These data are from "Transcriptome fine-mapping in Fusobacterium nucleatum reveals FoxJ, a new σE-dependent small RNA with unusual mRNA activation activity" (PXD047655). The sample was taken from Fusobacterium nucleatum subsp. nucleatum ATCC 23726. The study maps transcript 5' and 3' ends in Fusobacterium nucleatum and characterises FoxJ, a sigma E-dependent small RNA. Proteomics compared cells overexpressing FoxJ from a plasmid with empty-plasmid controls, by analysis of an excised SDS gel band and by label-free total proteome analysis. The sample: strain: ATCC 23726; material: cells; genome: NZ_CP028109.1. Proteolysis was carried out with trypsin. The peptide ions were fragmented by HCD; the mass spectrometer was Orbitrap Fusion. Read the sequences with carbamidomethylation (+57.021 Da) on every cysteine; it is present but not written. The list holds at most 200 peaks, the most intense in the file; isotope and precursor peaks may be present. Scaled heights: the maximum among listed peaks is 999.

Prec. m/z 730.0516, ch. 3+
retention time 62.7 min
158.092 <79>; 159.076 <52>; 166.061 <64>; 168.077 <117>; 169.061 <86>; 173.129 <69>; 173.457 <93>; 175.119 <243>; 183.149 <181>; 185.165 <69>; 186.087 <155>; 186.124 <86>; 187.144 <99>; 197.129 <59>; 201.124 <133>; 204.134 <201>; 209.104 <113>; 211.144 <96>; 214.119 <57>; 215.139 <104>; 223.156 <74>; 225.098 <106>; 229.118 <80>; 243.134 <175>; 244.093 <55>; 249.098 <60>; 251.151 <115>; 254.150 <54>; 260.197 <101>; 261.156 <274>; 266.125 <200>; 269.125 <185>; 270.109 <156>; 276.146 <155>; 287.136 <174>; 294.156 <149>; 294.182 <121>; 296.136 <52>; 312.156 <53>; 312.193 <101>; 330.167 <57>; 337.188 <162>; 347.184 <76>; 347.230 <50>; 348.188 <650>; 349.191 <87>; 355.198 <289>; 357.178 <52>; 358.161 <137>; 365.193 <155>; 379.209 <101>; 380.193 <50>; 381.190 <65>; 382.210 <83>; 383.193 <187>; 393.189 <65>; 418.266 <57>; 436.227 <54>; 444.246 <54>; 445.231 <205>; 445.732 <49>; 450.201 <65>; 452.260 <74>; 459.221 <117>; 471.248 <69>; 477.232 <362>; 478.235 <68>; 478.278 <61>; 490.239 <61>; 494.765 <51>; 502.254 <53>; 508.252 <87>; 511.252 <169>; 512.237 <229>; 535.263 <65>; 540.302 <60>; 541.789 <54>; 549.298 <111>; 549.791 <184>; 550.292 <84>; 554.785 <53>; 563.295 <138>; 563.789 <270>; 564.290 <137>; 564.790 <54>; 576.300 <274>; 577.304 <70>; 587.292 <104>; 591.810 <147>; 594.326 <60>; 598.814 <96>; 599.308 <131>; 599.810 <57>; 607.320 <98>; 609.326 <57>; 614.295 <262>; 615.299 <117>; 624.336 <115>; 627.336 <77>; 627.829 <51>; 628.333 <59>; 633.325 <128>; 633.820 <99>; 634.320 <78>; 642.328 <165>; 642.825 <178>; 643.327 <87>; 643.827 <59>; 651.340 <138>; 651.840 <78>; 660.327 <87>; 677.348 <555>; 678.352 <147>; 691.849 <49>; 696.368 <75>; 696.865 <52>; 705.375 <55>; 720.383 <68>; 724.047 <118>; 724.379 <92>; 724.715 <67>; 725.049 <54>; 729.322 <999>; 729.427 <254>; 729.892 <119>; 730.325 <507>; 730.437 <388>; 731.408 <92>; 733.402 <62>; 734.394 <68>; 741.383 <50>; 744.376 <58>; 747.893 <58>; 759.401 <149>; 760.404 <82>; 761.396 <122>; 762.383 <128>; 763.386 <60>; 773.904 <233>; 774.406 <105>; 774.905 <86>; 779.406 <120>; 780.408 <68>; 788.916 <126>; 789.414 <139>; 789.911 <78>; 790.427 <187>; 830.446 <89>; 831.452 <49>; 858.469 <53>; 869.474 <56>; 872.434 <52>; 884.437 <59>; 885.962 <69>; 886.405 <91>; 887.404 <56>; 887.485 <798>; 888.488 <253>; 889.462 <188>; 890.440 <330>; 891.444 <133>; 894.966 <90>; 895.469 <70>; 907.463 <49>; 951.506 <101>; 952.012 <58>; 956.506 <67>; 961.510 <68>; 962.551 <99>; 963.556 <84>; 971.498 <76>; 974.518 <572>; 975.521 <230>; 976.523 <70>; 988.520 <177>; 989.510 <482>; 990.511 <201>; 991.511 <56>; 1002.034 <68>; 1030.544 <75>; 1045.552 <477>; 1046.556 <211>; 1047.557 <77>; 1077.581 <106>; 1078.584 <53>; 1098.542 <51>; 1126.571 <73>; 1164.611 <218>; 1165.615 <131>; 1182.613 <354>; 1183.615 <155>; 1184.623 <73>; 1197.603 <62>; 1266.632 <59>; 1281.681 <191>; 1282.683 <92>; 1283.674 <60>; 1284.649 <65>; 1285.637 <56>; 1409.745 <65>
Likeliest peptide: QGTLEIHQVHASPITVESGGK
Estimated confidence: 0.99
Mods: none
Molecular formula: C94H154N28O32
Calculated mass: 2187.1284 Da
Bonds covered: 19 of 20
Protein match: Peptidase S8/S53 domain-containing protein (HMPREF0397_0469, D5RB84)
Protein positions: 559-579
Organism: Fusobacterium nucleatum
Precursor neutral mass: 2187.133 Da
Order not fixed by the main ion series: G20-K21
Ions assigned:
- 158.092: a(2)+
- 159.076: int. GT
- 168.077: b(2)-H2O+
- 169.061: b(2)-NH3+
- 173.129: int. TV-CO
- 183.149: int. PI-CO
- 186.087: b(2)+
- 186.124: y(2)-H2O+
- 187.144: int. TL-CO
- 197.129: int. TL-H2O
- 201.124: int. TV
- 204.134: y(2)+
- 209.104: int. HA
- 211.144: int. PI
- 215.139: int. TL
- 223.156: int. IH-CO
- 229.118: int. VE
- 243.134: int. LE
- 251.151: int. IH
- 261.156: y(3)+
- 266.125: int. HQ
- 269.125: b(3)-H2O+
- 270.109: b(3)-NH3+
- 287.136: b(3)+
- 294.182: int. PIT-H2O
- 296.136: int. HAS
- 312.156: int. TVE-H2O
- 312.193: int. PIT
- 330.167: int. TVE
- 348.188: y(4)+
- 349.191: y(4)+ iso1
- 365.193: int. HQV
- 379.209: int. IHQ
- 380.193: int. EIH
- 382.210: b(4)-H2O+
- 383.193: b(4)-NH3+
- 393.189: int. HASP
- 444.246: y(9)++
- 445.231: b(8)-H2O++
- 445.732: b(8)-H2O++ iso1
- 459.221: y(5)-H2O+
- 477.232: y(5)+
- 478.235: y(5)+ iso1
- 478.278: int. IHQV
- 494.765: b(9)-H2O++
- 502.254: int. HQVH
- 508.252: int. EIHQ
- 511.252: b(5)-H2O+
- 512.237: b(5)-NH3+
- 540.302: int. PITVE
- 563.295: b(10)-H2O++
- 563.789: b(10)-NH3++
- 564.290: b(10)-NH3++ iso1
- 564.790: b(10)-NH3++ iso2
- 576.300: y(6)+
- 577.304: y(6)+ iso1
- 591.810: y(12)++
- 598.814: b(11)-H2O++
- 599.308: b(11)-NH3++
- 599.810: b(11)-NH3++ iso1
- 624.336: b(6)-H2O+
- 627.336: int. PITVES
- 642.328: b(12)-H2O++
- 642.825: b(12)-NH3++
- 643.327: b(12)-NH3++ iso1
- 643.827: b(12)-NH3++ iso2
- 651.340: b(12)++
- 651.840: b(12)++ iso1
- 660.327: y(7)-NH3+
- 677.348: y(7)+
- 678.352: y(7)+ iso1
- 696.368: y(14)-H2O++
- 696.865: y(14)-H2O++ iso1
- 705.375: y(14)++
- 724.047: prec-H2O+++
- 724.379: prec-H2O+++ iso1
- 724.715: prec-H2O+++ iso2
- 725.049: prec-H2O+++ iso3
- 747.893: b(14)-NH3++
- 761.396: b(7)-H2O+
- 762.383: b(7)-NH3+
- 763.386: b(7)-NH3+ iso1
- 773.904: y(15)++
- 774.406: y(15)++ iso1
- 774.905: y(15)++ iso2
- 779.406: b(7)+
- 780.408: b(7)+ iso1
- 790.427: y(8)+
- 830.446: y(16)++
- 869.474: y(9)-H2O+
- 885.962: y(17)-H2O++
- 887.485: y(9)+
- 888.488: y(9)+ iso1
- 889.462: b(8)-H2O+
- 890.440: b(8)-NH3+
- 891.444: b(8)-NH3+ iso1
- 894.966: y(17)++
- 895.469: y(17)++ iso1
- 907.463: b(8)+
- 951.506: y(18)++
- 952.012: y(18)++ iso1
- 956.506: y(10)-H2O+
- 974.518: y(10)+
- 975.521: y(10)+ iso1
- 976.523: y(10)+ iso2
- 988.520: b(9)-H2O+
- 989.510: b(9)-NH3+
- 990.511: b(9)-NH3+ iso1
- 991.511: b(9)-NH3+ iso2
- 1002.034: y(19)++
- 1030.544: y(20)++
- 1045.552: y(11)+
- 1046.556: y(11)+ iso1
- 1047.557: y(11)+ iso2
- 1126.571: b(10)-NH3+
- 1164.611: y(12)-H2O+
- 1165.615: y(12)-H2O+ iso1
- 1182.613: y(12)+
- 1183.615: y(12)+ iso1
- 1184.623: y(12)+ iso2
- 1197.603: b(11)-NH3+
- 1281.681: y(13)+
- 1282.683: y(13)+ iso1
- 1409.745: y(14)+